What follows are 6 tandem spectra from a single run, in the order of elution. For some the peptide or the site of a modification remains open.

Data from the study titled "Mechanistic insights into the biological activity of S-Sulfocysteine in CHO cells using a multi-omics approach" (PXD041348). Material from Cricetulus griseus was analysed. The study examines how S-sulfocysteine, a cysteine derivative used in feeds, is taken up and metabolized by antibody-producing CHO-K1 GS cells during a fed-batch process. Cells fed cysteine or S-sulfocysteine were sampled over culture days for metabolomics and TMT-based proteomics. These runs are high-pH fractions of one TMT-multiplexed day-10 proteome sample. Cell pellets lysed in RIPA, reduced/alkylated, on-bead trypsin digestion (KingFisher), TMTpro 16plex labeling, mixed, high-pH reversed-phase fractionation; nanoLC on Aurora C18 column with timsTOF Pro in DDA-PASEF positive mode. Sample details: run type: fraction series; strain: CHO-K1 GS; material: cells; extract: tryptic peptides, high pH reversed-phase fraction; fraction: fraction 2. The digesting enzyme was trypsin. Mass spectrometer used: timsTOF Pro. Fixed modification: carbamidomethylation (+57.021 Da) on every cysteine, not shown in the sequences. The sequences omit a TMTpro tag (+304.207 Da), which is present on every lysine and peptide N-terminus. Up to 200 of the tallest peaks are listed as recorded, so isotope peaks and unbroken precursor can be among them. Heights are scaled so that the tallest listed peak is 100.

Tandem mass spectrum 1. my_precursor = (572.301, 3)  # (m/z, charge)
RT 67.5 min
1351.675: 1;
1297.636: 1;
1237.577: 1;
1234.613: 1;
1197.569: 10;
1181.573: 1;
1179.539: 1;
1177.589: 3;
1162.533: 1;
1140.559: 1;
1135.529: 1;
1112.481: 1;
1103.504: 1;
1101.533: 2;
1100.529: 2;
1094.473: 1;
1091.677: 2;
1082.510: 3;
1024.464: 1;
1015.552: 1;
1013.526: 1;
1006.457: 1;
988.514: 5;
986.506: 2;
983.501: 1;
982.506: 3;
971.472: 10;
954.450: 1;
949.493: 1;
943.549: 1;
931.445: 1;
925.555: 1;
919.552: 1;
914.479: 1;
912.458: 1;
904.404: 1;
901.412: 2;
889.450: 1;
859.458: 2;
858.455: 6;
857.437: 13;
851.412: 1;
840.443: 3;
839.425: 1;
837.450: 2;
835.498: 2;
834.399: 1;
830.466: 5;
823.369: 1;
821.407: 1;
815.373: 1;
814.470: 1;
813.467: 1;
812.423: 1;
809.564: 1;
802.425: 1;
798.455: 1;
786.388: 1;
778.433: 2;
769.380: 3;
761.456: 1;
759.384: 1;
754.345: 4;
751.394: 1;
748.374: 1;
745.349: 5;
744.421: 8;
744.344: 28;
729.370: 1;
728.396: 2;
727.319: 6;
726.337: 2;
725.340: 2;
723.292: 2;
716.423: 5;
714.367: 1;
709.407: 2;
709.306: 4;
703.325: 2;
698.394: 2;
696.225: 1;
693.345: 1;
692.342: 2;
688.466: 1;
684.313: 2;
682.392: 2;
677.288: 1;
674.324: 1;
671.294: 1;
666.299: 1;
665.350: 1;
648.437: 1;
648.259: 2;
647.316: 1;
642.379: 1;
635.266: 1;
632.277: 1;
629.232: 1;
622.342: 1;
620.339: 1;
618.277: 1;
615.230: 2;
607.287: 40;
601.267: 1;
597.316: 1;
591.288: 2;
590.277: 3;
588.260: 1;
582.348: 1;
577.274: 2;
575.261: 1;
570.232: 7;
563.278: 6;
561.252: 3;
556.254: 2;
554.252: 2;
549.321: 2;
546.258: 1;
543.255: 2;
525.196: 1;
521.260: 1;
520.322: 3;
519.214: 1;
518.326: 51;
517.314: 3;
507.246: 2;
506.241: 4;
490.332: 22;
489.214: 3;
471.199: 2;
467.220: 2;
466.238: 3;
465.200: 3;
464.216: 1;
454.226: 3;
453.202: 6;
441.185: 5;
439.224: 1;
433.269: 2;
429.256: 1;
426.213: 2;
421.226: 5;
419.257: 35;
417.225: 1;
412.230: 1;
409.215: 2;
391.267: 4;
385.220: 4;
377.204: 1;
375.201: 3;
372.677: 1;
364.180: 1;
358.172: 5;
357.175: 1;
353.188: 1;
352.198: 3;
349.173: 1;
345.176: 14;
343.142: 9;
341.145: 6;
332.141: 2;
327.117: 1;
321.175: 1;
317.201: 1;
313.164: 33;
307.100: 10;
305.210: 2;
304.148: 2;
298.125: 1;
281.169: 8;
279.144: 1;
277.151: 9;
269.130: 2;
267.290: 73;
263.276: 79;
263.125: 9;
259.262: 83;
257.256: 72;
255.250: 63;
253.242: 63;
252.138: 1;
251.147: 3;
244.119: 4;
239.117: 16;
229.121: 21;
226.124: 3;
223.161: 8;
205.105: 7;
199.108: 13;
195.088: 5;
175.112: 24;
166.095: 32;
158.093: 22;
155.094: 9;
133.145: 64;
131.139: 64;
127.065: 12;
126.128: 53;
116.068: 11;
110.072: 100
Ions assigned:
- 110.072: immonium H
- 126.128: reporter
- 131.139: reporter
- 133.145: reporter
- 158.093: y1-NH3
- 304.148: y5 2+
- 341.145: int. PEN
- 352.198: int. LHT
- 357.175: int. ENL
- 358.172: y3-NH3
- 372.677: y6 2+
- 375.201: y3
- 391.267: a1
- 419.257: b1
- 466.238: int. NLHT
- 489.214: y4-NH3
- 490.332: a2
- 506.241: y4
- 507.246: y4 M+1
- 518.326: b2
- 590.277: y10-H2O 2+
- 591.288: int. PENLH
- 607.287: y5
- 716.423: a4
- 726.337: y6-H2O
- 727.319: y6-NH3
- 744.344: y6
- 744.421: b4
- 745.349: y6 M+1
- 830.466: a5
- 839.425: y7-H2O
- 840.443: b5-H2O
- 857.437: y7
- 858.455: b5
- 859.458: b5 M+1
- 954.450: y8-NH3
- 971.472: y8
- 1082.510: y9-H2O
- 1100.529: y9
- 1101.533: y9 M+1
- 1179.539: y10-H2O
- 1197.569: y10
Peptide call: NVPENLHTMAER
How sure: confident, 99%
Chemical formula: C66[13C]7H120N20[15N]2O23S; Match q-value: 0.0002

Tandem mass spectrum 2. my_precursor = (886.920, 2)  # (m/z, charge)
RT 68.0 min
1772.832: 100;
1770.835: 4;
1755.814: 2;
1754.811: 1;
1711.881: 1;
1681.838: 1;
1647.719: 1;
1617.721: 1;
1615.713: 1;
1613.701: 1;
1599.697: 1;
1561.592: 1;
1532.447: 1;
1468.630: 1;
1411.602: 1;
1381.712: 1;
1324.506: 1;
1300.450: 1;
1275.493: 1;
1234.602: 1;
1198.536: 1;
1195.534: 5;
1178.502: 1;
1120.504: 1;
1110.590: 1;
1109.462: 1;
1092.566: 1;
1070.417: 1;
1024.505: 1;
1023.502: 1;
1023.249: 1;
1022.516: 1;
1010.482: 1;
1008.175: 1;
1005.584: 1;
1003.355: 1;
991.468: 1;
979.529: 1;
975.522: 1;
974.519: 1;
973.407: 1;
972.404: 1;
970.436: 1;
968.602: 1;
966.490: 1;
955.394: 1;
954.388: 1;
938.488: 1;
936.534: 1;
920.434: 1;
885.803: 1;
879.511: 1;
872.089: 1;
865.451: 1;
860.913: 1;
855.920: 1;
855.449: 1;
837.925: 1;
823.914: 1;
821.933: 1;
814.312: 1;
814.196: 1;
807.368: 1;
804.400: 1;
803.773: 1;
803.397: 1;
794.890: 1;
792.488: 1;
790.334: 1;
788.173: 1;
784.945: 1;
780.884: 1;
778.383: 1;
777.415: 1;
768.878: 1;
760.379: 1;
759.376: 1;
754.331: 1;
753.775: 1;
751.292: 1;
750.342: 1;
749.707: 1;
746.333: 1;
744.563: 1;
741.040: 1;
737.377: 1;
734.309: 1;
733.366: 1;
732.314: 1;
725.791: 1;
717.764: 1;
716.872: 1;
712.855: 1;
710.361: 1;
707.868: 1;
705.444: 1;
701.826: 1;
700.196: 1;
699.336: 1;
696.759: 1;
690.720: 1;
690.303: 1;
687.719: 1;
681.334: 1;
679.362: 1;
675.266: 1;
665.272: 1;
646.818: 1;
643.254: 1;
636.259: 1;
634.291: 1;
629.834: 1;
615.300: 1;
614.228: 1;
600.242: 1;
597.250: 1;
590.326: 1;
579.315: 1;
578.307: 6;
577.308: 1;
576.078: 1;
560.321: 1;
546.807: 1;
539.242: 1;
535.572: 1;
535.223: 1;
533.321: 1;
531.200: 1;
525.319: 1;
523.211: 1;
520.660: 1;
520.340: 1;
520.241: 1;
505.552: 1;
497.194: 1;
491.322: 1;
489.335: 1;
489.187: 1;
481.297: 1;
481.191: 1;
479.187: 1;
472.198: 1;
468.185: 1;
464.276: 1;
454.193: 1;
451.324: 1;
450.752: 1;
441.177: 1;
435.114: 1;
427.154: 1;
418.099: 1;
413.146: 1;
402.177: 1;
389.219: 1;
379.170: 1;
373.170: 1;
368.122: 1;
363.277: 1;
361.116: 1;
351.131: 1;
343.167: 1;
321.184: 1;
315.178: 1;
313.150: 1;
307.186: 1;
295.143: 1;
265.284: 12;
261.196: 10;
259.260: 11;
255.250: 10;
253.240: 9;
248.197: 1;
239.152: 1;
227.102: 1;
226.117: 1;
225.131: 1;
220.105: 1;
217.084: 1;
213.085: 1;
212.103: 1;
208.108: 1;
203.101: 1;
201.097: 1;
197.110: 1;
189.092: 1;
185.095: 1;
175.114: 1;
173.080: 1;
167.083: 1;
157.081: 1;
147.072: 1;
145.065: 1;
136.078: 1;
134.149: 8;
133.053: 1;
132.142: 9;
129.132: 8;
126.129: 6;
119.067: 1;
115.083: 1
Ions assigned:
- 126.129: reporter
- 129.132: reporter
- 132.142: reporter
- 134.149: reporter
- 136.078: immonium Y
- 539.242: y4
- 578.307: b3
- 579.315: b3 M+1
- 636.259: y5-NH3
- 750.342: y6
- 790.334: y7-NH3
- 807.368: y7
- 938.488: a6
- 966.490: b6
- 970.436: y8
- 1023.502: b7
- 1024.505: b7 M+1
- 1178.502: y10-NH3
- 1195.534: y10
- 1234.602: b9
- 1411.602: y12
- 1772.832: prec
Peptide call: GTDPQYGPNGCFR
How sure: possible, 60%

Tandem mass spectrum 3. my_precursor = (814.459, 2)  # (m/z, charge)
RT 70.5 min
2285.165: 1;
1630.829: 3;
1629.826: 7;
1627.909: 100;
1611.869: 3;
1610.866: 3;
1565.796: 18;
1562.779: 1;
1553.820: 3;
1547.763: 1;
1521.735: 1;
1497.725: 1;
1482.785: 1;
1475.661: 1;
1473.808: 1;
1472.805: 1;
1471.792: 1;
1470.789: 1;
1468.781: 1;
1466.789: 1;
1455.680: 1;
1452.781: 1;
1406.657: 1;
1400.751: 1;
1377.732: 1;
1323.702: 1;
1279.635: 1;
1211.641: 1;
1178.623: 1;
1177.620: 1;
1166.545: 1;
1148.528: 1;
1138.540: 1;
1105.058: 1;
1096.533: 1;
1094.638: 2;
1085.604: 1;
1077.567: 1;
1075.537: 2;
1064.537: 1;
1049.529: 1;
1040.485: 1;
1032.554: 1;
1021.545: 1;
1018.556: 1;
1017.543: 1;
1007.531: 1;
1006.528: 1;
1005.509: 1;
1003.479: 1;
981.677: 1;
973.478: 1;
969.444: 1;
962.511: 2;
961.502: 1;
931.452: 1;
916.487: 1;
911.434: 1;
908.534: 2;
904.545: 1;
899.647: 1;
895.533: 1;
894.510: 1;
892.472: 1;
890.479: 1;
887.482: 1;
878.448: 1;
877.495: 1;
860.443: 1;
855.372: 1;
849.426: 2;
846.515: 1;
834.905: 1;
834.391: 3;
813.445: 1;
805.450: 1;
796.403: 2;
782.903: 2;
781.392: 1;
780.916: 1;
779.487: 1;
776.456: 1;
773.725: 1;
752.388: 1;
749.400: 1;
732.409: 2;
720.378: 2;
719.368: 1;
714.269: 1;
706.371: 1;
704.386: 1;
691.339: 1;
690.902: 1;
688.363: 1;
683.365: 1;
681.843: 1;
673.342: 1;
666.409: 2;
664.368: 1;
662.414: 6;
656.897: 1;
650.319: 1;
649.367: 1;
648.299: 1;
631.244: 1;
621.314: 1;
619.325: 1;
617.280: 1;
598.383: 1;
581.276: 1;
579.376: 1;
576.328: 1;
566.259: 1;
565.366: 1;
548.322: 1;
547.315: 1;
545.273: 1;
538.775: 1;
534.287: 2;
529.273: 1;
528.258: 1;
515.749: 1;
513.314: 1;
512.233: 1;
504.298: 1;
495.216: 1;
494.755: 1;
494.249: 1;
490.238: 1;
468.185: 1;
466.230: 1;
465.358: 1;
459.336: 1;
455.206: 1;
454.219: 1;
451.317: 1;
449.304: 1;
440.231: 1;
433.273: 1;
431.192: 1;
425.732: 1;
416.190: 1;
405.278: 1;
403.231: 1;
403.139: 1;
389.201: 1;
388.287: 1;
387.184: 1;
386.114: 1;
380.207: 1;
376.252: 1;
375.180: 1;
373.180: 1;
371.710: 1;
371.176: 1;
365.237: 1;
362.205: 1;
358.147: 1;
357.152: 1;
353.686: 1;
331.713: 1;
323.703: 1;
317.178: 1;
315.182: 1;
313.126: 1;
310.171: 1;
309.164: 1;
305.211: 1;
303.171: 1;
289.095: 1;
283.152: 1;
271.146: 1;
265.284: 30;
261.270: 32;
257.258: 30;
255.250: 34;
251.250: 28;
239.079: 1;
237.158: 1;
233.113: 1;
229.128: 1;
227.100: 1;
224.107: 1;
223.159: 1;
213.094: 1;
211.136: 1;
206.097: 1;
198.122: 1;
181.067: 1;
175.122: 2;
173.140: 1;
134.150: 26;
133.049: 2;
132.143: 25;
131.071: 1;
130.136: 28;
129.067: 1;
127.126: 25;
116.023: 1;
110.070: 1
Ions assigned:
- 127.126: reporter
- 130.136: reporter
- 132.143: reporter
- 134.150: reporter
- 305.211: intact tag
- 451.317: y1
- 504.298: y6 2+
- 534.287: b2
- 579.376: y2
- 621.314: b3
- 666.409: y3
- 720.378: b4
- 779.487: y4
- 805.450: prec-H2O 2+
- 849.426: b5
- 908.534: y5
- 962.511: b6
- 1021.545: a7
- 1049.529: b7
- 1094.638: y7
- 1177.620: b8
- 1178.623: b8 M+1
- 1627.909: prec
Peptide call: NDSVEISQK
How sure: probable, 90%
Chemical formula: C57[13C]14H120N14[15N]4O24; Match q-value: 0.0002
Probable co-eluting peptide: NEASATQCITCQNPNK [z=3] - y3 662.414, b4 706.371, y4 776.456, b6 878.448, b8 1166.545

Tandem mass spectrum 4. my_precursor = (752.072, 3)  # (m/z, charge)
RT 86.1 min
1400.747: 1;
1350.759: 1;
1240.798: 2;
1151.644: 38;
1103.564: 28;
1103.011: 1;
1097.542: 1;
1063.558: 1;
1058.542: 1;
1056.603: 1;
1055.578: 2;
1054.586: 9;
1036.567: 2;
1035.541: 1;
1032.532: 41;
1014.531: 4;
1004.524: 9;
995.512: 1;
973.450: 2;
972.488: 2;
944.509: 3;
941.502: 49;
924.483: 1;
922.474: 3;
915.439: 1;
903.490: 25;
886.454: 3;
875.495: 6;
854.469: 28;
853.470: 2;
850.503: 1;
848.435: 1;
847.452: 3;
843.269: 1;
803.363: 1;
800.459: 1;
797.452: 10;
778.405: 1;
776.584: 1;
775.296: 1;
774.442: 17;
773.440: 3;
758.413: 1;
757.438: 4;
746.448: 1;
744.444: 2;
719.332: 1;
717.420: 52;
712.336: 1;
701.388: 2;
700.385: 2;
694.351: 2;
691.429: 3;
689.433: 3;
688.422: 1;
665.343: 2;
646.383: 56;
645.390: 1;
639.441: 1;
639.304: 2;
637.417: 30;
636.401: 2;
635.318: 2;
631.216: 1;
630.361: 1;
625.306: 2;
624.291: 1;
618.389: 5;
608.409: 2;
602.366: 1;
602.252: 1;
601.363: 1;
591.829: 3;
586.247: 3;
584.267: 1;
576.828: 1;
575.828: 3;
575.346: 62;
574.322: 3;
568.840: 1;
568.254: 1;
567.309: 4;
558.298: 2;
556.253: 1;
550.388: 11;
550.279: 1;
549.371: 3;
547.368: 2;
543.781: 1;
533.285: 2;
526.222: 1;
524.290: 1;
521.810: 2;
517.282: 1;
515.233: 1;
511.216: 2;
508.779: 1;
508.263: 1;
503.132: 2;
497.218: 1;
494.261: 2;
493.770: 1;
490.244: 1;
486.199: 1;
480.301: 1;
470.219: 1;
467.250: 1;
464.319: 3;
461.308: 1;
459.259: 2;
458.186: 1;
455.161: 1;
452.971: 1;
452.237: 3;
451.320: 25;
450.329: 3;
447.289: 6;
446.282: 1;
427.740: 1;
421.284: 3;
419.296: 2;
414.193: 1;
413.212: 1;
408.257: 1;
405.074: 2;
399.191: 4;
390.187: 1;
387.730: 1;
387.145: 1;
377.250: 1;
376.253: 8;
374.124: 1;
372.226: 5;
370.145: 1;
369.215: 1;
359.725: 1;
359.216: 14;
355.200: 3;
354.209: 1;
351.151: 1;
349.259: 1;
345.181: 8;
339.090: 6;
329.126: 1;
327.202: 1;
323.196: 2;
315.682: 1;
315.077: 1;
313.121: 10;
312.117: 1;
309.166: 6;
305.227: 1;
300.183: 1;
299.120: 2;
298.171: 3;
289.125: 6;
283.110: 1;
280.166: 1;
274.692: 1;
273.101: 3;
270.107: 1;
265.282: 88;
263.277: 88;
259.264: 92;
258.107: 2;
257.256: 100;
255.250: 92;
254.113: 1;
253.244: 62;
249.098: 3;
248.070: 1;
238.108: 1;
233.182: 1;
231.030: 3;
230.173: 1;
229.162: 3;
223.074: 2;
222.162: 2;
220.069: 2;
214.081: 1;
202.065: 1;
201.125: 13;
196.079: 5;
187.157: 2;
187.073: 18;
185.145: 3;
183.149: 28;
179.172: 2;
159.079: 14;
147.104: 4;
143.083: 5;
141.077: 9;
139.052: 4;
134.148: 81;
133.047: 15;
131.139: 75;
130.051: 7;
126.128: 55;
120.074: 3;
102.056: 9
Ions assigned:
- 102.056: immonium E
- 126.128: reporter
- 131.139: reporter
- 134.148: reporter
- 258.107: int. AGE
- 355.200: int. PLSG
- 369.215: int. APLS
- 376.253: b1
- 419.296: a2
- 427.740: y5 2+
- 447.289: b2
- 451.320: y1
- 550.388: y2
- 575.346: b3
- 618.389: a4
- 637.417: y3
- 646.383: b4
- 717.420: b5
- 746.448: a6
- 774.442: b6
- 797.452: y4
- 854.469: y5
- 875.495: a7
- 886.454: b7-NH3
- 903.490: b7
- 924.483: y6-NH3
- 941.502: y6
- 1032.532: b8
- 1036.567: y7-H2O
- 1054.586: y7
- 1103.564: b9
- 1151.644: y8
Peptide call: AAQAAGEEAPLSGCSVK
How sure: confident, 99%
Chemical formula: C83[13C]14H162N22[15N]4O32S; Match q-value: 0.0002

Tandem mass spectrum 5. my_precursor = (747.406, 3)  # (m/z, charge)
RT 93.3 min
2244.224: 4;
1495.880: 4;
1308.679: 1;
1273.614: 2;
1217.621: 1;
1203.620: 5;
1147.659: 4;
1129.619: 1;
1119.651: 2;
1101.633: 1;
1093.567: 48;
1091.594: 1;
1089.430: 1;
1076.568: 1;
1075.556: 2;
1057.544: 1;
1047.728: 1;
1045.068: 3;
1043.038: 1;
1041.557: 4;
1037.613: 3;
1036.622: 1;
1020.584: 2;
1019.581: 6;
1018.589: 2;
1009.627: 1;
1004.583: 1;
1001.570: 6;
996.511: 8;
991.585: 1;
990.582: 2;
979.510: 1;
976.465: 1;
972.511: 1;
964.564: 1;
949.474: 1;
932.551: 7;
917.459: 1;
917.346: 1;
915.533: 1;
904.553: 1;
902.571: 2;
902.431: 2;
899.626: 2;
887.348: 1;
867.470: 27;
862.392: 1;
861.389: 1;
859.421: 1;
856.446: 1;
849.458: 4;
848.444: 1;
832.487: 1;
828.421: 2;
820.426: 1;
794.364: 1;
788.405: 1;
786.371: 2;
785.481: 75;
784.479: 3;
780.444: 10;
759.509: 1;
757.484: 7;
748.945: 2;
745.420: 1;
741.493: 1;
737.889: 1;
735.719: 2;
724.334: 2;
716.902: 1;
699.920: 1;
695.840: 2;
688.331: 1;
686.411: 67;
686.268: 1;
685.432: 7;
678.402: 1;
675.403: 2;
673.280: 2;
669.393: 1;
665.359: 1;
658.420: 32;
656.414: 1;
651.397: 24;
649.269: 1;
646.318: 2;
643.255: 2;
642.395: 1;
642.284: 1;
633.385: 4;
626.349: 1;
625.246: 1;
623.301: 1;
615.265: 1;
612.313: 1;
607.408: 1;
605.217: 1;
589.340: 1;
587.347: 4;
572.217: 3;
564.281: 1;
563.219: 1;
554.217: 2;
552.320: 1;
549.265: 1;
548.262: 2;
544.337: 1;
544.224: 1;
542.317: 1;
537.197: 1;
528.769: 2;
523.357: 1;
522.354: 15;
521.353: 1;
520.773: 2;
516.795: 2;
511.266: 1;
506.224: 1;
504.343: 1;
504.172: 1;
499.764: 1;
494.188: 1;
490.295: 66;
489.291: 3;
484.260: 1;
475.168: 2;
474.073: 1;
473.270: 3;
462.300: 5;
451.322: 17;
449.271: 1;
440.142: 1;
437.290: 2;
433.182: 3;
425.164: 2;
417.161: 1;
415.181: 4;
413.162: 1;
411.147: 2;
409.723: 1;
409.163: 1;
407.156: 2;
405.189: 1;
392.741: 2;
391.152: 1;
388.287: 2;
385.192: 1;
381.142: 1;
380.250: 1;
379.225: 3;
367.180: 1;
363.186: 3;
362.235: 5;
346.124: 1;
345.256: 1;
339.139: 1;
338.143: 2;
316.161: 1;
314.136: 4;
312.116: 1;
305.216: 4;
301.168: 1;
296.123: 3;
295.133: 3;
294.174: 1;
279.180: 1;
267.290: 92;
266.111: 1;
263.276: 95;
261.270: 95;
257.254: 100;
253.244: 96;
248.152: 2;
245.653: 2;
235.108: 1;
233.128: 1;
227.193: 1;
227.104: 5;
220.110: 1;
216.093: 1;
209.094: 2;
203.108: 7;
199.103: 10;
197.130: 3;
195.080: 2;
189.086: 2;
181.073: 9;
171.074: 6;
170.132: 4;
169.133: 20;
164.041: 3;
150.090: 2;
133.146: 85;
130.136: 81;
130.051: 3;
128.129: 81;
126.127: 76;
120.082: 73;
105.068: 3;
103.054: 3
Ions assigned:
- 120.082: immonium F
- 126.127: reporter
- 128.129: reporter
- 130.136: reporter
- 133.146: reporter
- 169.133: int. PV-CO
- 197.130: int. PV
- 227.104: int. PE
- 235.108: int. FS
- 296.123: int. PES-H2O
- 305.216: intact tag
- 314.136: int. PES
- 346.124: int. ESE
- 362.235: b1
- 417.161: int. SEEA
- 451.322: y1
- 462.300: a2
- 473.270: b2-NH3
- 475.168: int. ESEE
- 490.295: b2
- 504.343: y2-H2O
- 522.354: y2
- 523.357: y2 M+1
- 572.217: int. PESEE
- 587.347: b3
- 633.385: y3-H2O
- 643.255: int. PESEEA
- 646.318: y9-NH3 2+
- 651.397: y3
- 658.420: a4
- 669.393: b4-NH3
- 686.411: b4
- 757.484: a5
- 780.444: y4
- 785.481: b5
- 849.458: y5-H2O
- 867.470: y5
- 904.553: a6
- 915.533: b6-NH3
- 932.551: b6
- 991.585: a7
- 996.511: y6
- 1001.570: b7-H2O
- 1019.581: b7
- 1020.584: b7 M+1
- 1075.556: y7-H2O
- 1076.568: y7-H2O M+1
- 1093.567: y7
- 1129.619: b8-H2O
- 1203.620: y8-H2O
Peptide call: GQPVVFSQPESEEAK
How sure: confident, 99%
Chemical formula: C87[13C]14H160N20[15N]4O32; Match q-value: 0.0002

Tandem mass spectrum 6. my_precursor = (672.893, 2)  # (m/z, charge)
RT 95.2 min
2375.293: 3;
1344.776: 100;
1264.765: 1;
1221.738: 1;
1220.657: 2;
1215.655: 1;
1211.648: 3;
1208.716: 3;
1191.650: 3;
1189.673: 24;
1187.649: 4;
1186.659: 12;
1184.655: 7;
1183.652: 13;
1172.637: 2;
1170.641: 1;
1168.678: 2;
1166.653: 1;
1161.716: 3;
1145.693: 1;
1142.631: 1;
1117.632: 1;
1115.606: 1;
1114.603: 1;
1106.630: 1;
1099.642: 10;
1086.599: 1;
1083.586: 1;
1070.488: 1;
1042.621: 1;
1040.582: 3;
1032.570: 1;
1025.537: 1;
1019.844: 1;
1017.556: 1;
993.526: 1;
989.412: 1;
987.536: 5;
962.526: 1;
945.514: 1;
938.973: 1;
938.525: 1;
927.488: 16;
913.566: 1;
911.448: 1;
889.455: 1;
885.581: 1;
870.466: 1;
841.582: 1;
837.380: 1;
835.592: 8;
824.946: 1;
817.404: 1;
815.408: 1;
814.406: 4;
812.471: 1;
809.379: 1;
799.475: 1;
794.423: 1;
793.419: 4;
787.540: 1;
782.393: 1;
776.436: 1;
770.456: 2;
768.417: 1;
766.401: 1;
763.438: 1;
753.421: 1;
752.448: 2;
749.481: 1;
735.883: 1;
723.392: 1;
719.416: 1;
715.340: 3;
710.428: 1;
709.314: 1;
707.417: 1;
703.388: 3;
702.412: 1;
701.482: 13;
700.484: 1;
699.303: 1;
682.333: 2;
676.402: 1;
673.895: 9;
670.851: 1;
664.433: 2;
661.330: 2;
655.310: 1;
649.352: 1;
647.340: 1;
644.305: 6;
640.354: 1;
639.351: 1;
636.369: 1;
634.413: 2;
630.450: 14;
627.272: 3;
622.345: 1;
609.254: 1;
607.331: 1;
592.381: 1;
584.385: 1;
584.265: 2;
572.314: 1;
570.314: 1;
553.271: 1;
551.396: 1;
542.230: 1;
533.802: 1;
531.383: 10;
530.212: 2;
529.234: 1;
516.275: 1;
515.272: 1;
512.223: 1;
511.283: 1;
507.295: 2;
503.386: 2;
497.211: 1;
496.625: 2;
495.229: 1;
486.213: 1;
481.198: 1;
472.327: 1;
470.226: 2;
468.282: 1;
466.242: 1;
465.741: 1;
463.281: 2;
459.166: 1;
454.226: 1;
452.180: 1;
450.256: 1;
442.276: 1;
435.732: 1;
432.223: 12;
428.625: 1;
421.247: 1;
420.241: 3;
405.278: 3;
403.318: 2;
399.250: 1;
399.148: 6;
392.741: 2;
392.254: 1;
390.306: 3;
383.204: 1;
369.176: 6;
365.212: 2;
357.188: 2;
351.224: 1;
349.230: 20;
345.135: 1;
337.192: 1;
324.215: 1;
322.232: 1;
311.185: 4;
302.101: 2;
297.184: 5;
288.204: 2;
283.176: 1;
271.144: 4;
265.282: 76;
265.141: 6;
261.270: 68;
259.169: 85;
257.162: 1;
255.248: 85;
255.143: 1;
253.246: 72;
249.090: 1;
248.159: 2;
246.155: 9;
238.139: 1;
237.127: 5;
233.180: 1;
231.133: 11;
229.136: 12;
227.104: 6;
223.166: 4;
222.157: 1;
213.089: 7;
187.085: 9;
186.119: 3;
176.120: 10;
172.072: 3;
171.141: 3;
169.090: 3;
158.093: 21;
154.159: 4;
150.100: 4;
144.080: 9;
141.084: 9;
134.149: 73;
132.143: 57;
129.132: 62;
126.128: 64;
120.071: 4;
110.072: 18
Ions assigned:
- 126.128: reporter
- 129.132: reporter
- 132.143: reporter
- 134.149: reporter
- 158.093: y1-NH3
- 246.155: y2
- 390.306: a1
- 432.223: y4
- 503.386: a2
- 529.234: y5-H2O
- 530.212: y5-NH3
- 531.383: b2
- 627.272: y6-NH3
- 630.450: b3
- 644.305: y6
- 701.482: b4
- 715.340: y7
- 814.406: y8
- 815.408: y8 M+1
- 913.566: b6
- 927.488: y9
- 1099.642: b8
- 1344.776: prec
Peptide call: LLVAPDADAR
How sure: probable, 90%
Chemical formula: C53[13C]7H102N14[15N]2O18; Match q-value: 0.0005